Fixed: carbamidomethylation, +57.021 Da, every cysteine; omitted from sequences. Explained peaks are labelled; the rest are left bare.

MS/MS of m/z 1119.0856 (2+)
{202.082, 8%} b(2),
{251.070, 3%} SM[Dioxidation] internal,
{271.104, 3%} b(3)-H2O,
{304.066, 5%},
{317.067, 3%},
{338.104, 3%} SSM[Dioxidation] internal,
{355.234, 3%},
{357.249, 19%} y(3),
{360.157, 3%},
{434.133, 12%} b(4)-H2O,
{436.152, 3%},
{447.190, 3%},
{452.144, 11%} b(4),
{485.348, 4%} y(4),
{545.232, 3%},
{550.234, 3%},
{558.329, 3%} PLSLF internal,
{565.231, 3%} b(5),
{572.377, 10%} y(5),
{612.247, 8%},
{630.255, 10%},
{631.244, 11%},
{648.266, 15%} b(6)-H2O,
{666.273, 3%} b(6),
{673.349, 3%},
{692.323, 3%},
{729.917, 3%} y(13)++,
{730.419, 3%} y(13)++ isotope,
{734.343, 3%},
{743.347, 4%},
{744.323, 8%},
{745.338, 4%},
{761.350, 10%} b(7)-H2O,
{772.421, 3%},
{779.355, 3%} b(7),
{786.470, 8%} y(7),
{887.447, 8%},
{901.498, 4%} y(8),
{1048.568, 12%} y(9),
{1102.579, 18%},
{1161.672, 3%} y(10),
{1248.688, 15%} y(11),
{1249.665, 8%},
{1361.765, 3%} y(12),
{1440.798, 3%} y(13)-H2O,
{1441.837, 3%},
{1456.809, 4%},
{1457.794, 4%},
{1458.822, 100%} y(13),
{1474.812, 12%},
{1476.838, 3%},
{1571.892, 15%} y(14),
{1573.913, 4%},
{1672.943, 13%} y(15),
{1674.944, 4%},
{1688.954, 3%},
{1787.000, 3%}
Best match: NSSM[Dioxidation]LTLPLSLFDVDSKPLK
Confidence: 90%
PTMs: dioxidation on M4 | Elemental formula: C99H165N23O33S | Calculated mass: 2236.1661 Da | Protein match: Ubl carboxyl-terminal hydrolase 18 (USP18, Q9UMW8) | Position in protein: 188-207 | Precursor neutral mass: 2236.157 Da

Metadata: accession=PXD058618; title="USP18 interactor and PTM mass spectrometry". The analysed material came from Homo sapiens. Sample details: strain: HEK293T; material: cells (immunoprecipitate gel band); extract: anti-FLAG immunoprecipitation. For digestion, trypsin was used. Fragment spectra were generated by HCD and measured on Q Exactive HF.